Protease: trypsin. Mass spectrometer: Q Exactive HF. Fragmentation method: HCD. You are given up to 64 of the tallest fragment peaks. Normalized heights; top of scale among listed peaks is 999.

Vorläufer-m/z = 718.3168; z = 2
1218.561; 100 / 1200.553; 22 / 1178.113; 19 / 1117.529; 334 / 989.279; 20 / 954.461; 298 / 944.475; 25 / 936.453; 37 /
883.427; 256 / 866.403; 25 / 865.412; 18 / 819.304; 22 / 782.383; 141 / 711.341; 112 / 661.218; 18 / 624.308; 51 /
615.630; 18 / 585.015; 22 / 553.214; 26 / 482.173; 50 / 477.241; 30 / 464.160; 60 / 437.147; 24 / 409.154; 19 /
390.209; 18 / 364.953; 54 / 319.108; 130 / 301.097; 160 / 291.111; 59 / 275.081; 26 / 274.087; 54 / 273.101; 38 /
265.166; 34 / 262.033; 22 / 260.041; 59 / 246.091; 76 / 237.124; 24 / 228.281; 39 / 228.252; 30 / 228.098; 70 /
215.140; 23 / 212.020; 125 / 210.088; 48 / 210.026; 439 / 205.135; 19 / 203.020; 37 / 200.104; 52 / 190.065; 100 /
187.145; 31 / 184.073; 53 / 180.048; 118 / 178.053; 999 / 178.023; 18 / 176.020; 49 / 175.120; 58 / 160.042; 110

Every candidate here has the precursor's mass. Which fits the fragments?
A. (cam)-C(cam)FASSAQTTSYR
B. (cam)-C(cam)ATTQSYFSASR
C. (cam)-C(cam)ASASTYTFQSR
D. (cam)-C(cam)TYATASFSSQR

D, sequence (cam)-C(cam)TYATASFSSQR. Count of matched b and y ions: 2 for A, 2 for B, 3 for C and 13 for D.

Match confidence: fairly high
Fragment ions:
| m/z | ion |
|---|---|
| 175.120 | y1 |
| 390.209 | y3 |
| 477.241 | y4 |
| 624.308 | y5 |
| 711.341 | y6 |
| 782.383 | y7 |
| 883.427 | y8 |
| 954.461 | y9 |
| 1117.529 | y10 |
| 1218.561 | y11 |
| 319.108 | b2 |
| 482.173 | b3 |
| 553.214 | b4 |
| 865.412 | y8-H2O |
| 866.403 | y8-NH3 |
| 936.453 | y9-H2O |
| 1200.553 | y11-H2O |
| 301.097 | b2-H2O |
| 464.160 | b3-H2O |
| 190.065 | a1 |
| 291.111 | a2 |